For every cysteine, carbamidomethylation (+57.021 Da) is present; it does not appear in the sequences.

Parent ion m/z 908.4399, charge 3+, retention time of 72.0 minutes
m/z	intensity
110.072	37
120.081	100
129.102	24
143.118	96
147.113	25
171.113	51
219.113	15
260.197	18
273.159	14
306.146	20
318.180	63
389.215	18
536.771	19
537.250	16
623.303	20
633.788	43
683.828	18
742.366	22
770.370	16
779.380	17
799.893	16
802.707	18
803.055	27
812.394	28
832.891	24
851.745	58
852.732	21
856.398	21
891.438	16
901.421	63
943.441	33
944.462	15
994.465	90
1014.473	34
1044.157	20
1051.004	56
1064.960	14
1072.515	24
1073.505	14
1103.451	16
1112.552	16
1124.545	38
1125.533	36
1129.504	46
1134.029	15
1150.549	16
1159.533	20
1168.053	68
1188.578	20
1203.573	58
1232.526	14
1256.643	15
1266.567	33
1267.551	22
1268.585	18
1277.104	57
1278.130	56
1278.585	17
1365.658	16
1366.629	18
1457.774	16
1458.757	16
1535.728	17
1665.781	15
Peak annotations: y1 +K (147.113) | y2 +L (260.197) | y7 (812.394) | y8 +M (943.441) | y9 +A (1014.473) | y10 +D (1129.504) | y11 +H (1266.567) | y11(2+) (633.788) | y14 +GIV (1535.728) | y15(2+) +E (832.891) | y16(2+) +H (901.421) | y17(2+) +W (994.465) | y18(2+) +L (1051.004) | y19(2+) +F (1124.545) | y20(2+) +S (1168.053) | y21(2+) +A (1203.573) | y22(2+) +F (1277.104) | y22(3+) (851.745) | b2 +AV (171.113) | b3 +F (318.180) | b4 +A (389.215) | b10 (1188.578) | b11(2+) +G (623.303) | b13 +IV (1457.774) | y1-18 (129.102) | y20-17(2+) (1159.533) | y22-17(2+) (1268.585) | a2 (143.118) | int FA (219.113) | int FAS (306.146) | imm(H) (110.072) | imm(F) (120.081)
Call: AVFASFLWHEGIVHDAMACSSFLK (confidence 0.99)
Mods: only the fixed ones; Elemental formula: C126H183N31O33S2; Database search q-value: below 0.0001; Protein match: E3 ubiquitin-protein ligase MYCBP2 (MYCBP2, O75592); Observed mass: 2722.298 Da; Stretches of unproven order: A1-V2, I12-V13, A18-F22

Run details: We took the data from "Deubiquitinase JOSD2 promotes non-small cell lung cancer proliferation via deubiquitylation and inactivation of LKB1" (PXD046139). Sample source (organism): Homo sapiens. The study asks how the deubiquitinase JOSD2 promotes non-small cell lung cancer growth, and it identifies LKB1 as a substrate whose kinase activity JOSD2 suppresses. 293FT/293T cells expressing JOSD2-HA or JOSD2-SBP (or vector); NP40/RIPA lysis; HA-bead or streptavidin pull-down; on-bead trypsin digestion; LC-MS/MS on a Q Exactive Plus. The protease used was trypsin. Instrument: Q Exactive Plus (fragmentation by HCD).